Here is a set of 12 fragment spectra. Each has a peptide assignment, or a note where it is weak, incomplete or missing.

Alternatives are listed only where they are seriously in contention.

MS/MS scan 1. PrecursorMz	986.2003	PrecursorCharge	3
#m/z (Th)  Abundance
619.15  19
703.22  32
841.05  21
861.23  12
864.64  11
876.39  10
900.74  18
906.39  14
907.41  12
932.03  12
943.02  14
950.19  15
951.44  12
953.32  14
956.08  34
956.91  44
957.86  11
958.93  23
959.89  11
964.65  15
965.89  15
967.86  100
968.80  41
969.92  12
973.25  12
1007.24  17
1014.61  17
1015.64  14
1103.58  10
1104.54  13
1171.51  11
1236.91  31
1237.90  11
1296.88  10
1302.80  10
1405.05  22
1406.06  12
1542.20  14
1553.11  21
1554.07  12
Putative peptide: FDIISDAKPALFAYPAPTAPPSVNVNIK
ID confidence: 0.90
Molecular formula: C139H214N32O39
Matched intensity: 46%
Annotation: 967.86: y9; 1236.91: y12; 619.15: y12(2+); 1405.05: y14; 703.22: y14(2+); 950.19: y18(2+); 1553.11: b14; 861.23: b16(2+); 900.74: b17-H2O(2+); 951.44: b18-H2O(2+); 968.80: y9+i; 1237.90: y12+i; 1554.07: b14+i

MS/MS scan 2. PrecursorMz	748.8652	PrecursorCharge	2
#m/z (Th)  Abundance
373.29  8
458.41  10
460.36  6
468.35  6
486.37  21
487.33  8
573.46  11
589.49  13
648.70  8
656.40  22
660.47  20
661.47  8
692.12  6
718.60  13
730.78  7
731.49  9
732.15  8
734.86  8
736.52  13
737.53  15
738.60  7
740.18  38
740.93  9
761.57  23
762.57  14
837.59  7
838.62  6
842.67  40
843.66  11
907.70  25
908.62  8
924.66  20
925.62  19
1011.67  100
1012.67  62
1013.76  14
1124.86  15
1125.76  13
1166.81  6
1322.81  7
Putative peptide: SGDLISYTAEEGVR
ID confidence: 0.99
Molecular formula: C63H101N17O25
Matched intensity: 68%
Annotation: 460.36: y4; 589.49: y5; 660.47: y6; 761.57: y7; 924.66: y8; 1011.67: y9; 1124.86: y10; 373.29: b4; 486.37: b5; 573.46: b6; 736.52: b7; 837.59: b8; 908.62: b9; 1166.81: b11; 1322.81: b13; 468.35: b5-H2O; 718.60: b7-H2O; 458.41: a5; 740.18: precursor-H2O(2+); 487.33: b5+i; 661.47: y6+i; 762.57: y7+i; 1012.67: y9+i; 1125.76: y10+i

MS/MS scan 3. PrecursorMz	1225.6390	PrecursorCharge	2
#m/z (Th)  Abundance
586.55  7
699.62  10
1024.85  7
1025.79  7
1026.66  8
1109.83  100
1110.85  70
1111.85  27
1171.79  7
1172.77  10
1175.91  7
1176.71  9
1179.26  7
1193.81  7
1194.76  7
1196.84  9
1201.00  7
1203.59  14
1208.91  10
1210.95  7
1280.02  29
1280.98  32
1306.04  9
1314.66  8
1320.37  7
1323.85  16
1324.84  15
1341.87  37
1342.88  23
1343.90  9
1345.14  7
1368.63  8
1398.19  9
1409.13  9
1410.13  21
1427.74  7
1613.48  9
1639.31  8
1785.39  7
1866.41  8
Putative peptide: SELSSYFEVEGIPTLVILGPDGK
ID confidence: 0.60
Annotation: 586.55: y6; 699.62: y7; 1109.83: y11; 1280.02: y13; 1409.13: y14; 1171.79: b10; 1341.87: b12; 1024.85: b9-H2O; 1323.85: b12-H2O; 1110.85: y11+i; 1324.84: b12-H2O+i; 1342.88: b12+i

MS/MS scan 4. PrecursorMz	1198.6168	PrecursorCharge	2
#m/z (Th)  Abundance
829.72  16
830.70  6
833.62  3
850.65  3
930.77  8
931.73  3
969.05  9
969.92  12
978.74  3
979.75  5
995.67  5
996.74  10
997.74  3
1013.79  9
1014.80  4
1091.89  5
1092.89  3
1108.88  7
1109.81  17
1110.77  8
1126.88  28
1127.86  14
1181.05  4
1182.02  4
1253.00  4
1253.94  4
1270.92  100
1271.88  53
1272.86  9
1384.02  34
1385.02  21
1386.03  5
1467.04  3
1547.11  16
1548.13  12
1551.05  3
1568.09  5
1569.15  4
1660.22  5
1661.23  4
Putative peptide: LFFSNQLYLPNETPTGLTNAR
ID confidence: 0.90
Molecular formula: C109H166N28O33
Matched intensity: 86%
Annotation: 829.72: y8; 930.77: y9; 1270.92: y12; 1384.02: y13; 1547.11: y14; 1660.22: y15; 850.65: b7; 1013.79: b8; 1126.88: b9; 1467.04: b12; 1568.09: b13; 1253.00: y12-H2O; 1253.94: y12-NH3; 833.62: b7-NH3; 995.67: b8-H2O; 996.74: b8-NH3; 1108.88: b9-H2O; 1109.81: b9-NH3; 1551.05: b13-NH3; 931.73: y9+i; 997.74: b8-NH3+i; 1014.80: b8+i; 1110.77: b9-NH3+i; 1127.86: b9+i; 1271.88: y12+i; 1385.02: y13+i; 1548.13: y14+i; 1569.15: b13+i; 1661.23: y15+i

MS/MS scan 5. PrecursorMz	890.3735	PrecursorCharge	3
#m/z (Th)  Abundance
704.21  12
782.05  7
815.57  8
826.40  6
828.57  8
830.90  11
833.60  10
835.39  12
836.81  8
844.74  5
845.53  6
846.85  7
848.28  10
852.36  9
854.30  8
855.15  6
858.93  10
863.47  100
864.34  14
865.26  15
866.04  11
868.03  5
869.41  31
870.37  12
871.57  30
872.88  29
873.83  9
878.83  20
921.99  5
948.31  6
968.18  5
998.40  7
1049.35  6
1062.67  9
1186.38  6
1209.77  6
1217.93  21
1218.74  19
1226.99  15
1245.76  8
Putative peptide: EPTAM(+15.99)ETDKEDDKGDVPM(+15.99)EEGDAK
ID confidence: 0.60
Annotation: 704.21: y13(2+); 1062.67: y19(2+); 1226.99: b22(2+); 830.90: b15-H2O(2+)

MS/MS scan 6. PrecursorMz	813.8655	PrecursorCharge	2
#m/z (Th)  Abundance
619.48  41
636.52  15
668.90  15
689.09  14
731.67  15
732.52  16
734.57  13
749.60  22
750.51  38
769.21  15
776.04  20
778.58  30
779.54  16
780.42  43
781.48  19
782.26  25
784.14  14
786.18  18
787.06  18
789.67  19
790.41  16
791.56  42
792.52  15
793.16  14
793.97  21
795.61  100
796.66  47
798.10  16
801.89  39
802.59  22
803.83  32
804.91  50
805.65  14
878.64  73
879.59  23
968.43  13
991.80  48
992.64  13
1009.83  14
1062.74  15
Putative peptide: SYAENALSGDSQAGEK
ID confidence: 0.90
Molecular formula: C66H103N19O29
Matched intensity: 38%
Annotation: 619.48: y6; 734.57: y7; 791.56: y8; 878.64: y9; 991.80: y10; 1062.74: y11; 689.09: y14(2+); 636.52: b6; 749.60: b7; 732.52: b7-NH3; 804.91: precursor-H2O(2+); 792.52: y8+i; 879.59: y9+i; 992.64: y10+i

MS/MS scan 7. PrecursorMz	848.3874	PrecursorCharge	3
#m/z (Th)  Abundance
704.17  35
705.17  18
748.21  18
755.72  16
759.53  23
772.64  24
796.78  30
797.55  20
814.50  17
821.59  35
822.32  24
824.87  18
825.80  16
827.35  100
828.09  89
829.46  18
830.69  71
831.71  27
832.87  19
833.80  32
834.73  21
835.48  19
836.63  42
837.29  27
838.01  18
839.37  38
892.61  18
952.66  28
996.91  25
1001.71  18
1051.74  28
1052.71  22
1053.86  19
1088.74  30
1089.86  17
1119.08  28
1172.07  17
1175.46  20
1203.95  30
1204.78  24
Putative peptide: HGLEDGDEVVFSGISGM(+15.99)EELNHR
ID confidence: 0.90
Molecular formula: C106H163N31O40S
Matched intensity: 23%
Annotation: 1001.71: y8; 1088.74: y9; 796.78: y14(2+); 996.91: y18(2+); 1175.46: y21(2+); 1203.95: y22(2+); 952.66: b9; 1051.74: b10; 835.48: b8-H2O; 1052.71: b10+i; 1089.86: y9+i

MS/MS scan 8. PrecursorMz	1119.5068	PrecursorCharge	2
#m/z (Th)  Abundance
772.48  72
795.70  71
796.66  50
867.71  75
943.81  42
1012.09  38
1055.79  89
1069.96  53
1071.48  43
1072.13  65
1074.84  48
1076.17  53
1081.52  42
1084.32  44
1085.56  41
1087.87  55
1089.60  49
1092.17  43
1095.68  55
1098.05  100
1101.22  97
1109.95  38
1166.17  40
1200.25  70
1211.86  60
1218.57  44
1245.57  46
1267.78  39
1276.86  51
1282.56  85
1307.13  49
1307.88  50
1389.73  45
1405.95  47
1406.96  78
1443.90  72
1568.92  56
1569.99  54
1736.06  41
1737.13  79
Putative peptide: VNAQADAYEYM(+15.99)VDYVQTNK
ID confidence: 0.90
Molecular formula: C97H144N24O35S
Matched intensity: 12%
Annotation: 867.71: y7; 1276.86: y10; 1405.95: y11; 1568.92: y12; 1569.99: y12+i

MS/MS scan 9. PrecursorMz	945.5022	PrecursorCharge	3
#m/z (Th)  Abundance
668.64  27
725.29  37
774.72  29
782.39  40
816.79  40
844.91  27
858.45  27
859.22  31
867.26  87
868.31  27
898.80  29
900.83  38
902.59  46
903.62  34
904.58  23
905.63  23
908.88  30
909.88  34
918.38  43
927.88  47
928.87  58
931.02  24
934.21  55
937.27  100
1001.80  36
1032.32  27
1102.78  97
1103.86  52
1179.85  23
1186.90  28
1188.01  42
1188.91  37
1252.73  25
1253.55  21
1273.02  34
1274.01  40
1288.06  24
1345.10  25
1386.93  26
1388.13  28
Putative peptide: ATALKDEHILDQLNGLTVQEALEANK
ID confidence: 0.90
Molecular formula: C122H204N34O43
Matched intensity: 49%
Annotation: 774.72: y7; 902.59: y8; 1001.80: y9; 1102.78: y10; 1273.02: y12; 1386.93: y13; 928.87: y17(2+); 668.64: b12(2+); 725.29: b13(2+); 782.39: b14(2+); 867.26: b16(2+); 1188.01: b22(2+); 1288.06: b24(2+); 1345.10: b25(2+); 858.45: b16-H2O(2+); 903.62: y8+i; 1103.86: y10+i; 1388.13: y13+i

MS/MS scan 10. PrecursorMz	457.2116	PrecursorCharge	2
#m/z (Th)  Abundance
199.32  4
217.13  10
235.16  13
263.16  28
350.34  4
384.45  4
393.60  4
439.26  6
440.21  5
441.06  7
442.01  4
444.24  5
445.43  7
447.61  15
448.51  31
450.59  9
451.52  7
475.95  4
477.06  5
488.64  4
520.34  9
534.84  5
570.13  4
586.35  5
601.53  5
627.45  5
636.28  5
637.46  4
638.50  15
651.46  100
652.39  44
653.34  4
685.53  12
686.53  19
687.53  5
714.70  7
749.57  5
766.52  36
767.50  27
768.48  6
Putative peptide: FDMELMK
ID confidence: 0.99
Molecular formula: C40H64N8O12S2
Matched intensity: 53%
Annotation: 520.34: y4; 651.46: y5; 766.52: y6; 263.16: b2; 636.28: b5; 235.16: a2; 448.51: precursor-H2O(2+); 652.39: y5+i

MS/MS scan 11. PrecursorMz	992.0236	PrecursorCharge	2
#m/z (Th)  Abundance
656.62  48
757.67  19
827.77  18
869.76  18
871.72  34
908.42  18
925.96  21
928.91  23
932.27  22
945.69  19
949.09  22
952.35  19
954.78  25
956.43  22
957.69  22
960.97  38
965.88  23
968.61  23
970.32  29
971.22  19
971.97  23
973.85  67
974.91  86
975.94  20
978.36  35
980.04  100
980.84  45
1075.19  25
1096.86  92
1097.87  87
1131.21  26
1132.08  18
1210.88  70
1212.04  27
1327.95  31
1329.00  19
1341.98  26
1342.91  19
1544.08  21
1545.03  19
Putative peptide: IGAVVTTMNPQNTPAEIAR
ID confidence: 0.90
Molecular formula: C84H143N25O28S
Matched intensity: 33%
Annotation: 656.62: y6; 757.67: y7; 871.72: y8; 1096.86: y10; 1210.88: y11; 1341.98: y12; 1544.08: y14; 1327.95: b13; 869.76: b9-H2O; 1212.04: y11+i; 1329.00: b13+i; 1342.91: y12+i; 1545.03: y14+i

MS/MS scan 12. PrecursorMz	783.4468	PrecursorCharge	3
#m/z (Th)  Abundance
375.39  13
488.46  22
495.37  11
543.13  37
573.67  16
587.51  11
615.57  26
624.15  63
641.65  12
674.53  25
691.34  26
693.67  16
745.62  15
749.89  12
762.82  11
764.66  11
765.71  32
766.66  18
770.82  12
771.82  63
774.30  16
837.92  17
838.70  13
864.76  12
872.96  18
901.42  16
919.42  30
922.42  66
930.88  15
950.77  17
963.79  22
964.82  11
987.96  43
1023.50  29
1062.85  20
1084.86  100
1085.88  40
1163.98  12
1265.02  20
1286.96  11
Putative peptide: GIGNGLPLAAVVTTPEIASVLAER
ID confidence: 0.99
Molecular formula: C104H178N28O33
Matched intensity: 71%
Annotation: 375.39: y3; 488.46: y4; 587.51: y5; 674.53: y6; 745.62: y7; 1084.86: y10; 543.13: y10(2+); 1286.96: y12; 693.67: y13(2+); 919.42: y18(2+); 864.76: b10; 963.79: b11; 1062.85: b12; 1163.98: b13; 1265.02: b14; 1023.50: b22(2+); 495.37: b6-NH3; 573.67: b13-H2O(2+); 624.15: b14-H2O(2+); 872.96: b19-H2O(2+); 922.42: b20-H2O(2+); 765.71: a9; 987.96: b21(2+) or y9; 964.82: b11+i; 1085.88: y10+i

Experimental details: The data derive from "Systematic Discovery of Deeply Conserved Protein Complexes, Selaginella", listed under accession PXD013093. In terms of species, the sample is from Selaginella moellendorffii. Native extract in Tris/NaCl/NP40 buffer; SEC or triple-column ion exchange (PolyWax, PolyWax, PolyCAT) HPLC fractionation; SP3 or ultrafiltration buffer exchange, reduction/alkylation, trypsin digest, C18 desalting; 75 min data-dependent LC-MS/MS on Orbitrap Fusion/Lumos. The protein sample was treated with trypsin for digestion. Measurements were performed with Orbitrap Fusion Lumos as the instrument. Low-resolution MS/MS; allow 0.5 m/z on fragment masses.